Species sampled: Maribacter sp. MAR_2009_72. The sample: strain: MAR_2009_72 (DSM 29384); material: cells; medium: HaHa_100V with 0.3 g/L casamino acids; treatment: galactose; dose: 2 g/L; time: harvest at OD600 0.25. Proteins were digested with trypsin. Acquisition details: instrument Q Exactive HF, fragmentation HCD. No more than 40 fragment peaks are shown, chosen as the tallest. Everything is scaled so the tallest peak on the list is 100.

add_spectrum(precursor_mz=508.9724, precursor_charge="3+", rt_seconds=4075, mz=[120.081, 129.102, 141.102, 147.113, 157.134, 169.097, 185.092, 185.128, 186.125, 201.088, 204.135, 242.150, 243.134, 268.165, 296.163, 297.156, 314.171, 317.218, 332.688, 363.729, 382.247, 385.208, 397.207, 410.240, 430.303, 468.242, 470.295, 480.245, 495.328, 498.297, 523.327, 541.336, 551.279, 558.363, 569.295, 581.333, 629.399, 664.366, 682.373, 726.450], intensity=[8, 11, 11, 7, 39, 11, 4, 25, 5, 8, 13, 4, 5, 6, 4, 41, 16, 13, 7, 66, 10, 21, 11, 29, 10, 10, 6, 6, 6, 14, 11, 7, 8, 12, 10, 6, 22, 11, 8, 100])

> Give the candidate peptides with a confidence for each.
ALEALTTVPAQILGK
Match confidence: very high

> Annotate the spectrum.
- 129.102: y1-H2O
- 141.102: int PA-CO
- 147.113: y1
- 157.134: a2
- 169.097: int PA
- 185.128: b2
- 186.125: y2-H2O
- 201.088: int EA
- 204.135: y2
- 242.150: int QI
- 243.134: int LE
- 268.165: int VPA
- 296.163: b3-H2O
- 297.156: int PAQ
- 314.171: b3
- 317.218: y3
- 363.729: y7++
- 385.208: b4
- 410.240: int PAQI
- 430.303: y4
- 470.295: a5
- 498.297: b5
- 523.327: int PAQIL
- 541.336: y5-NH3
- 558.363: y5
- 581.333: b6-H2O
- 629.399: y6
- 682.373: b7-H2O
- 726.450: y7

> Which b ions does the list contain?
b2, b3, b4 and b5.

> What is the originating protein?
Amidohydrolase (CJ263_00945, A0A223V0Q2, Maribacter cobaltidurans), residues 371 to 385.